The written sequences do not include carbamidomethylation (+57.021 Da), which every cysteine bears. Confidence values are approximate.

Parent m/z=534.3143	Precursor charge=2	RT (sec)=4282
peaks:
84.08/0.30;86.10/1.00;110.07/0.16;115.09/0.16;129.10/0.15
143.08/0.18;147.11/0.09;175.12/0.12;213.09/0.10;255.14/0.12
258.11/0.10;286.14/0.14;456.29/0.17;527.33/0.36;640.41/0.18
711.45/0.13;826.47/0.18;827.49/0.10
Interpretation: AAVDALAALPR 99%
Mods: none | Elemental formula: C47H82N14O14 | Intensity explained: 73% | Cleavages seen: 7 of 10 | Order not fixed by the main ion series: A8-P10
Labelled peaks: y1 at 175.12 | y4 at 456.29 | y5 at 527.33 | y6 at 640.41 | y7 at 711.45 | y8 at 826.47 | b2 at 143.08 | y2-17 at 255.14 | a2 at 115.09 | internal AVD at 286.14 | immonium L/I at 86.10

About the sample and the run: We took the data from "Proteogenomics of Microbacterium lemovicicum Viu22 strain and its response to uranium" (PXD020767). In terms of species, the sample is from Microbacterium sp. LEw-1055. Conditions of this sample: strain: Viu22. Proteolysis: trypsin. The instrument used was Q Exactive HF.